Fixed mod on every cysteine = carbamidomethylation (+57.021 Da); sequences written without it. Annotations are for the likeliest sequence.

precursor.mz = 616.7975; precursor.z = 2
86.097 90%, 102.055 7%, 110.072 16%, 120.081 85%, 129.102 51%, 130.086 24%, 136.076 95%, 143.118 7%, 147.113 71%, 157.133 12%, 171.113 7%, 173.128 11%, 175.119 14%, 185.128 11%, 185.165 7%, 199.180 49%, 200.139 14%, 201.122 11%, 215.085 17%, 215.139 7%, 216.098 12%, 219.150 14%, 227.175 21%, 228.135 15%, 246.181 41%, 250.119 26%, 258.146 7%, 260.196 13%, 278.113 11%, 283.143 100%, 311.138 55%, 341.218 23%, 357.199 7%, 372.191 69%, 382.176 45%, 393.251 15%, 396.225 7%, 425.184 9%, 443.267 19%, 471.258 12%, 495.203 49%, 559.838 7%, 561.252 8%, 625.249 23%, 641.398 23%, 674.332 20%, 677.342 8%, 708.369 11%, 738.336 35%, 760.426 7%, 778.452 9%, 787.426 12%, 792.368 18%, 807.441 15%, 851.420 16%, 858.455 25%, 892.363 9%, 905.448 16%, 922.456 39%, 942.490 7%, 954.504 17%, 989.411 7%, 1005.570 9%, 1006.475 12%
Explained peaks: 147.113 y1 +K; 625.249 y5; 738.336 y6 +I; 851.420 y7 +I; 922.456 y8 +A; 311.138 b2 +YF; 382.176 b3 +A; 129.102 y1-H2O; 130.086 y1-NH3; 561.252 y5-CH4SO; 674.332 y6-CH4SO; 858.455 y8-CH4SO; 283.143 a2; 157.133 AI-CO internal; 185.128 AI internal; 199.180 II-CO internal; 215.139 IT internal; 227.175 II internal; 86.097 L/I immonium; 120.081 F immonium; 136.076 Y immonium
Top candidate: YFAIITDM(ox)DK, almost certain, 99%
Mods: oxidation on M8 | Monoisotopic mass: 1231.5795 Da | Intensity explained: 58% | Cleavages seen: 5 of 9 | Organism: Psylliodes chrysocephalus | Measured neutral mass: 1231.580 Da | Order not fixed by the main ion series: Y1-F2, T6-D9

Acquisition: The sample originates from Psylliodes chrysocephalus. Conditions of this sample: material: whole body, adult females (pool of 4). The protein sample was treated with trypsin for digestion. The peptide ions were fragmented by HCD; the mass spectrometer was Q Exactive.